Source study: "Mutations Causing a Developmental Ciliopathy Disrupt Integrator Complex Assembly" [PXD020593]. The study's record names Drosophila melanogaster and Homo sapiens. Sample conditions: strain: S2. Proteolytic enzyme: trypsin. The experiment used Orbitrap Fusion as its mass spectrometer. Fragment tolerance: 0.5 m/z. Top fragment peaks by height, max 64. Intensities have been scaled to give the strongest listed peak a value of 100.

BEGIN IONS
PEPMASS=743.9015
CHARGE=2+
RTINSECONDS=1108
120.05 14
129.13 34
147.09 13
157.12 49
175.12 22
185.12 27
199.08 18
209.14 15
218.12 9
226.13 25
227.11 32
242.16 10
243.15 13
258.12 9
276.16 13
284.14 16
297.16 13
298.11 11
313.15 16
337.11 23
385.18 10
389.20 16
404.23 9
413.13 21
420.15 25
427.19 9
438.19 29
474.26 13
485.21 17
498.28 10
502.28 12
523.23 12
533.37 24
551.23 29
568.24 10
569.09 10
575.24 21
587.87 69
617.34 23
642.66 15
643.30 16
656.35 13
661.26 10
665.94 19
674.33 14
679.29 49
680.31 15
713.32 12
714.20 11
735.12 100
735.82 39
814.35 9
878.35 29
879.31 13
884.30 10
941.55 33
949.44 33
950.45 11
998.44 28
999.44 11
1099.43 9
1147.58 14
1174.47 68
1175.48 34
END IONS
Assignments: 147.09 = y_1, 218.12 = y_2, 474.26 = y_5, 575.24 = y_6, 674.33 = y_7, 878.35 = y_9, 949.44 = y_10, 1174.47 = y_12, 587.87 = y_12^2, 185.12 = b_2, 313.15 = b_3, 129.13 = y_1-H2O, 656.35 = y_7-H2O, 157.12 = a_2, 735.12 = parent-H2O^2, 735.82 = parent-NH3^2, 120.05 = immonium F, 879.31 = y_9 isotope, 950.45 = y_10 isotope, 1175.48 = y_12 isotope
Match: ALQPQAGFVTGAQAK
How sure: 0.99
Mass error: -3.7 ppm; Bond coverage: 9 of 14; Protein: Dynamin associated protein 160, isoform D (Dap160, M9ND00); Protein positions: 24-38; Organism: Drosophila melanogaster; Observed mass: 1485.788 Da; Order not shown by the fragments: A1-L2, P4-Q5, G7-F8, G11-Q13